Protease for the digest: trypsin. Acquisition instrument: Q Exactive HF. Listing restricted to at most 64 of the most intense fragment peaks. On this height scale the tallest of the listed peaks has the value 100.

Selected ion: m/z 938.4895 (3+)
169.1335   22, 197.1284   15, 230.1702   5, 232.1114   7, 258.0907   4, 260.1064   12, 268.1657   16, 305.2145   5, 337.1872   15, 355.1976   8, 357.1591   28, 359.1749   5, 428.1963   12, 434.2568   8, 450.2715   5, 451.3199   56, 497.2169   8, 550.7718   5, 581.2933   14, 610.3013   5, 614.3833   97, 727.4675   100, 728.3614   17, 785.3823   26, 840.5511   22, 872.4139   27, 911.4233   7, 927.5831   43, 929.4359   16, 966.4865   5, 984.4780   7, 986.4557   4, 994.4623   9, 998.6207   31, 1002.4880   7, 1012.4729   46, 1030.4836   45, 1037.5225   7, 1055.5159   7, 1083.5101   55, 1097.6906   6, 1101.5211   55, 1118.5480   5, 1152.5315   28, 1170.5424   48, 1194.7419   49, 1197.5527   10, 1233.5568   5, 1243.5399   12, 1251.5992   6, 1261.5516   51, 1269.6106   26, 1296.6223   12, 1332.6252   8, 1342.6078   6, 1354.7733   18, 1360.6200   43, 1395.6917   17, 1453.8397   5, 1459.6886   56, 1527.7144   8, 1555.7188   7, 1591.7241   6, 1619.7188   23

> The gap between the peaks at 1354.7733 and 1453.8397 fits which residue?
The gap is 99.0664, which matches valine (V), residue mass 99.0684.

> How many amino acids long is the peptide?
It has 20 residues.

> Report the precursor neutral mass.
With 1.00728 as the proton mass, (m/z − 1.00728) × 3 = 2812.447 Da.

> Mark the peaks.
451.3199 -> y1 +K[+304.2071] | 614.3833 -> y2 +Y | 727.4675 -> y3 +L | 840.5511 -> y4 +I | 927.5831 -> y5 +S | 998.6207 -> y6 +A | 1097.6906 -> y7 +V | 1194.7419 -> y8 +P | 1354.7733 -> y9 +C[+57.0215] | 1453.8397 -> y10 +V | 434.2568 -> b1 +[+304.2071]-E | 581.2933 -> b2 +M[+15.9949] | 728.3614 -> b3 +F | 785.3823 -> b4 +G | 872.4139 -> b5 +S | 929.4359 -> b6 +G | 1030.4836 -> b7 +T | 1101.5211 -> b8 +A | 1261.5516 -> b9 +C[+57.0215] | 1360.6200 -> b10 +V | 1459.6886 -> b11 +V | 1619.7188 -> b12 +C[+57.0215] | 911.4233 -> b6-18 | 966.4865 -> b7-64 | 1012.4729 -> b7-18 | 1037.5225 -> b8-64 | 1083.5101 -> b8-18 | 1197.5527 -> b9-64 | 1243.5399 -> b9-18 | 1296.6223 -> b10-64 | 1342.6078 -> b10-18 | 1395.6917 -> b11-64 | 1555.7188 -> b12-64 | 1002.4880 -> a7 | 1233.5568 -> a9 | 1332.6252 -> a10 | 1591.7241 -> a12 | 169.1335 -> internal PV-28 | 197.1284 -> internal PV | 232.1114 -> internal C[+57.0215]V-28 | 258.0907 -> internal C[+57.0215]P | 260.1064 -> internal C[+57.0215]V | 268.1657 -> internal PVA | 355.1976 -> internal PVAS | 357.1591 -> internal VC[+57.0215]P | 359.1749 -> internal C[+57.0215]VV | 428.1963 -> internal C[+57.0215]PVA | 305.2145 -> cleaved tag

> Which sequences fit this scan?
{"[+304.2071]-EM[+15.9949]FGSGTAC[+57.0215]VVC[+57.0215]PVASILYK[+304.2071]": "firm"}

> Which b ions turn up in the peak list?
b1, b2, b3, b4, b5, b6, b7, b8, b9, b10, b11 and b12.

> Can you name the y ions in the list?
y1, y2, y3, y4, y5, y6, y7, y8, y9 and y10.